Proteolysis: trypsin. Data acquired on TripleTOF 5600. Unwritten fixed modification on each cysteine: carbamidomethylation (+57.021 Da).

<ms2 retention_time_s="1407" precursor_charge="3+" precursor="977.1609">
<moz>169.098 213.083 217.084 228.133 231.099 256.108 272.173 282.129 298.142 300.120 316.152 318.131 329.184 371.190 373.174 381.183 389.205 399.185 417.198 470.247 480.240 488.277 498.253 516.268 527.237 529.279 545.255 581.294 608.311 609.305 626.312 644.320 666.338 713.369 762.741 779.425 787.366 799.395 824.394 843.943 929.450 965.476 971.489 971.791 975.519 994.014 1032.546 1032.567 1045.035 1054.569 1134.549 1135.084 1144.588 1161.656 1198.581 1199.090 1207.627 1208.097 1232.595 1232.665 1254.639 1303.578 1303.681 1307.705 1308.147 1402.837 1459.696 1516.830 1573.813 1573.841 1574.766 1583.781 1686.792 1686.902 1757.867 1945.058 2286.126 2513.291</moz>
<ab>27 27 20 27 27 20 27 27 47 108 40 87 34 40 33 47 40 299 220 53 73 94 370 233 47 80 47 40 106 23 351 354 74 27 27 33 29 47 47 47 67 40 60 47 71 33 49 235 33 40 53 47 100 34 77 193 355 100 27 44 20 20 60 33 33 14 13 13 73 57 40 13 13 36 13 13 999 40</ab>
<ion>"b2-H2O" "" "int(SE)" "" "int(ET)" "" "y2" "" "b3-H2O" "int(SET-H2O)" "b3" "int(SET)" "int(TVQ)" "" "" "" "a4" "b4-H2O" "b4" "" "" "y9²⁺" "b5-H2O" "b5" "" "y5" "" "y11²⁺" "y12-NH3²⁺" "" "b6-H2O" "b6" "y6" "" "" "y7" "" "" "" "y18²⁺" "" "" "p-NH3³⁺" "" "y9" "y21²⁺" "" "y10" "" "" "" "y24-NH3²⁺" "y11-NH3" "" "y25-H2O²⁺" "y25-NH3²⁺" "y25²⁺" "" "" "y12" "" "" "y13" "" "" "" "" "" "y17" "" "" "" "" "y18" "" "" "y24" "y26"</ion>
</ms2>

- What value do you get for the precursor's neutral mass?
  Result 2928.461 Da; calc: (m/z − 1.00728) × 3.

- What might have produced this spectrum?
  VSETVQPTTEGNIGGGVAAEGPVLHGEAPR 99%

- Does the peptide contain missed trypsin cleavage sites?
  No missed cleavages.

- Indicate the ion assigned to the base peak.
  Ion: y24. m/z: 2286.126. Corresponds to the last 24 residues (PTTEGNIGGGVAAEGPVLHGEAPR), charge 1+.

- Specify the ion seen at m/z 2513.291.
  That peak, m/z 2513.291, is y26: the last 26 residues (VQPTTEGNIGGGVAAEGPVLHGEAPR), charge 1+.